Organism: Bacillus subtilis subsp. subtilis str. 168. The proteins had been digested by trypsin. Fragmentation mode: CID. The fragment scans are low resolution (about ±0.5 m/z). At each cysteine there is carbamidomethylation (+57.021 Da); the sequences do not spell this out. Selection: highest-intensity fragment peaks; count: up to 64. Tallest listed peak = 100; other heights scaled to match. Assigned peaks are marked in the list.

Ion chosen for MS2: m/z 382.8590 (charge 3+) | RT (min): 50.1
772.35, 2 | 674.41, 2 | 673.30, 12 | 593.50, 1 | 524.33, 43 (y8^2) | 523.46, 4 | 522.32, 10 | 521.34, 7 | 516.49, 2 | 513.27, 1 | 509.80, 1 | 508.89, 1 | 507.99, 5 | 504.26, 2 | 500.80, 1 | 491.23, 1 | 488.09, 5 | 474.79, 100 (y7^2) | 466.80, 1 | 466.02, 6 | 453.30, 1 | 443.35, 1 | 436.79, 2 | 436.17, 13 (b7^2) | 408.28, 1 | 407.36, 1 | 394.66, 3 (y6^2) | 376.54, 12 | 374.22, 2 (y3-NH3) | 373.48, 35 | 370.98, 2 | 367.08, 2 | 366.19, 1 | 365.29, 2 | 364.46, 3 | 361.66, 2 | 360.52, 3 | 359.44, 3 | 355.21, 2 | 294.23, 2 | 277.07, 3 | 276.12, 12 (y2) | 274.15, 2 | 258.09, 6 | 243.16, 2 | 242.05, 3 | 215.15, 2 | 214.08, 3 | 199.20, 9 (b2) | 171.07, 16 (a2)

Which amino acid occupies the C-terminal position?
It is lysine (K).

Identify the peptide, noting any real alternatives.
VVCFHLDEK
Assignment confidence: 0.99

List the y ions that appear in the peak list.
y2, y6, y7 and y8.

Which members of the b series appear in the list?
b2 and b7.